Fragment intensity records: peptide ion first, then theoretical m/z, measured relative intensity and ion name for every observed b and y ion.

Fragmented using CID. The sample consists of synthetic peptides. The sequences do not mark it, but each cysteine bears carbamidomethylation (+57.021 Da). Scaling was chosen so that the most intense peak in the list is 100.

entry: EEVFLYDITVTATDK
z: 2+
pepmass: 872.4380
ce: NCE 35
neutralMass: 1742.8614
mz: [259.092,262.140,358.161,363.187,434.225,505.229,535.272,618.313,634.341,693.861,735.388,743.395,781.377,848.472,896.404,963.499,1009.488,1110.535,1126.563,1209.604,1239.647,1310.651,1386.715,1482.736,1485.784,1597.763]
ab: [1,1,8,6,10,5,30,19,19,2,39,5,16,17,5,69,15,9,100,6,32,6,27,2,7,1]
ion: ["b2","y2","b3","y3","y4","b4","y5","b5","y6","y12++","y7","y13++","b6","y8","b7","y9","b8","b9","y10","b10","y11","b11","y12","b13","y13","b14"]

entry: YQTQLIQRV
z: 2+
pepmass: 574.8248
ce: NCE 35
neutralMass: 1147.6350
mz: [258.169,274.187,292.129,314.711,393.177,402.246,429.264,493.293,515.330,516.285,521.235,628.414,634.320,747.404,756.473,857.520,875.462]
ab: [3,16,49,1,7,40,3,10,39,60,6,22,15,14,22,100,8]
ion: ["y4++","y2","b2","y5++","b3","y3","y7++","y8++","y4","b8++","b4","y5","b5","b6","y6","y7","b7"]

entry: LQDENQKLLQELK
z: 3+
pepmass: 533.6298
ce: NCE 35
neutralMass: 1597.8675
mz: [242.150,260.197,357.177,517.298,557.335,621.856,630.382,670.346,679.370,743.466]
ab: [7,3,1,2,2,7,3,5,100,21]
ion: ["b2","y2","b3","y4","y9++","y10++","y5","b11++","y11++","y6"]

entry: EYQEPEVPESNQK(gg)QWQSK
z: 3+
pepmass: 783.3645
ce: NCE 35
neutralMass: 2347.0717
mz: [550.214,737.358,875.378,899.940,964.461,1028.490]
ab: [2,38,2,100,5,4]
ion: ["b4","y11++","b7","y14++","y15++","y16++"]

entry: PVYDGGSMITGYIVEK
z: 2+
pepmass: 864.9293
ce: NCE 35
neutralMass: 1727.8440
mz: [276.155,360.192,375.224,461.766,475.219,488.308,527.286,532.240,570.802,589.262,599.313,627.824,651.371,676.294,685.337,708.393,766.869,807.334,809.440,816.403,920.418,922.524,1021.466,1053.565,1078.487,1140.597,1197.618,1241.551,1254.640,1354.635,1369.667,1453.703,1532.730,1582.746,1631.799]
ab: [6,14,23,2,48,26,2,6,3,5,2,2,10,11,2,48,14,19,100,11,21,63,11,44,8,29,28,14,63,13,40,8,55,5,3]
ion: ["y2","b3","y3","y8++","b4","y4","y9++","b5","y10++","b6","y11++","y12++","y5","b7","y13++","y6","y14++","b8","y7","y15++","b9","y8","b10","y9","b11","y10","y11","b12","y12","b13","y13","b14","y14","b15","y15"]

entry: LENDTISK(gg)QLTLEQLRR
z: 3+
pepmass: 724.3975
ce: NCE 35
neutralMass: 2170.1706
mz: [243.134,286.685,331.220,351.206,357.177,407.748,444.304,458.272,472.204,514.814,572.363,573.251,578.844,628.828,679.352,686.336,699.912,701.405,735.894,743.428,773.368,799.970,800.415,850.494,864.444,908.008,915.537,920.986,965.029,999.037,1029.551]
ab: [13,1,2,1,3,3,2,4,12,3,1,5,9,1,2,22,17,9,1,93,1,32,45,41,2,24,2,2,100,3,21]
ion: ["b2","y4++","y2","y5++","b3","y6++","y3","y7++","b4","y8++","y4","b5","y9++","b10++","b11++","b6","y10++","y5","b12++","y11++","b7","y12++","b13++","y13++","b14++","y14++","y7","b15++","y15++","b16++","y16++"]

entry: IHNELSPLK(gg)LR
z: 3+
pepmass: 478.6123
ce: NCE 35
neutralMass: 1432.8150
mz: [175.119,183.100,251.150,288.203,322.216,347.680,370.742,396.206,414.259,452.748,470.801,494.236,530.341,573.817,592.343,607.320,630.359,643.425,660.873,694.352,740.478,827.510]
ab: [3,1,4,13,1,11,100,10,12,3,2,4,16,6,7,9,3,5,8,25,16,2]
ion: ["y1","b3++","b2","y2","y4++","b6++","y5++","b7++","y6++","b8++","y7++","b4","y3","b9++","y9++","b5","b10++","y4","y10++","b6","y5","y6"]

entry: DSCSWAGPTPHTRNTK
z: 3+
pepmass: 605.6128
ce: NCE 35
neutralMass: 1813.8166
mz: [203.066,248.160,310.180,363.097,427.236,450.129,477.759,518.305,526.286,554.797,590.315,619.352,636.208,683.355,707.245,726.871,764.267,784.339,806.886,834.863,850.402,853.464,962.367]
ab: [3,2,1,4,5,3,2,2,16,78,100,4,5,50,9,85,3,3,43,3,1,1,1]
ion: ["b2","y2","y5++","b3","y7++","b4","y8++","y4","y9++","y10++","y11++","y5","b5","y12++","b6","y13++","b7","b14++","y14++","b15++","y15++","y7","b9"]

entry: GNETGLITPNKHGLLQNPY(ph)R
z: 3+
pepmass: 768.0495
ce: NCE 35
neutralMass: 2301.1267
mz: [301.114,379.155,402.162,435.697,459.183,492.239,515.201,520.750,572.267,589.279,629.244,631.828,653.327,660.339,685.352,710.348,716.881,757.303,758.875,786.399,809.398,837.452,865.941,870.387,894.474,922.483,943.000,950.993,983.471,1001.517,1040.492,1064.515,1066.038,1177.551]
ab: [2,2,3,3,3,2,21,2,8,6,24,10,9,8,8,14,18,11,70,4,95,18,100,20,24,33,7,82,6,53,16,5,8,6]
ion: ["b3","y5++","b4","y6++","b5","y7++","y3","y8++","b6","y9++","y4","b12++","y10++","b13++","b7","y11++","b14++","y5","y12++","b8","y13++","b16++","y14++","y6","b17++","y15++","b18++","y16++","y7","y17++","y8","b19++","y18++","y9"]

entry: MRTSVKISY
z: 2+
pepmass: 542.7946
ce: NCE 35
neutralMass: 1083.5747
mz: [182.081,269.113,288.149,352.200,382.197,389.197,408.742,452.258,476.229,477.274,510.292,575.297,609.361,696.393,703.392,797.440,816.476,903.508]
ab: [14,46,5,4,8,2,100,66,4,3,13,37,1,1,74,6,59,4]
ion: ["y1","y2","b2","b6++","y3","b3","b7++","b8++","b4","y8++","y4","b5","y5","y6","b6","y7","b7","b8"]

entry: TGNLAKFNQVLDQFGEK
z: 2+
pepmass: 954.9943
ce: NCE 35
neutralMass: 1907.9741
mz: [333.177,386.203,457.241,468.245,480.245,532.275,537.291,585.336,593.833,608.304,651.346,715.375,723.331,726.878,732.404,762.396,788.910,817.420,818.938,836.415,846.447,875.960,881.942,904.471,935.483,974.505,1063.542,1073.574,1177.585,1186.658,1301.685,1324.653,1429.743,1452.748,1523.785,1576.812,1633.833,1762.876]
ab: [19,2,1,2,32,2,2,42,1,43,3,6,73,3,47,4,3,6,7,70,20,17,13,14,46,17,23,35,69,37,38,100,15,2,1,16,4,3]
ion: ["y3","b4","b5","y8++","y4","y9++","b10++","b6","b11++","y5","b12++","b13++","y6","y12++","b7","y13++","b14++","b15++","y14++","y7","b8","y15++","b16++","y16++","y8","b9","y9","b10","y10","b11","b12","y11","b13","y12","y13","b14","b15","b16"]

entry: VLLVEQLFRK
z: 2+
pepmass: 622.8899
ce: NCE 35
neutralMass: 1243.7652
mz: [213.160,303.214,326.244,410.737,425.312,450.282,460.272,516.814,549.837,554.355,563.366,573.356,682.413,691.425,795.497,820.468,919.536,942.566,1032.620,1098.667]
ab: [28,9,25,4,5,21,18,100,4,4,17,31,4,33,5,71,46,3,32,13]
ion: ["b2","y2","b3","y6++","b4","y3","y7++","y8++","b9++","b5","y4","y9++","b6","y5","b7","y6","y7","b8","y8","b9"]

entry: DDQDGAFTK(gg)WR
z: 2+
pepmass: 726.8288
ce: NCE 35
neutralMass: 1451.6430
mz: [231.061,359.120,361.198,426.230,474.147,490.259,531.168,546.733,547.773,602.205,603.336,611.802,704.384,749.274,850.321,851.452,922.489,979.511,1092.459,1094.538,1278.539]
ab: [3,9,42,1,18,2,4,3,2,22,95,15,76,14,12,100,18,50,17,25,8]
ion: ["b2","b3","y2","y5++","b4","y7++","b5","b9++","y8++","b6","y3","y9++","y4","b7","b8","y5","y6","y7","b9","y8","b10"]

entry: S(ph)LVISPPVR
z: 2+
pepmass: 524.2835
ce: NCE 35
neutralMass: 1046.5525
mz: [281.090,380.158,384.242,468.293,493.242,555.325,580.274,668.409,767.477,873.448]
ab: [3,94,2,39,36,66,18,100,6,1]
ion: ["b2","b3","y7++","y4","b4","y5","b5","y6","y7","b8"]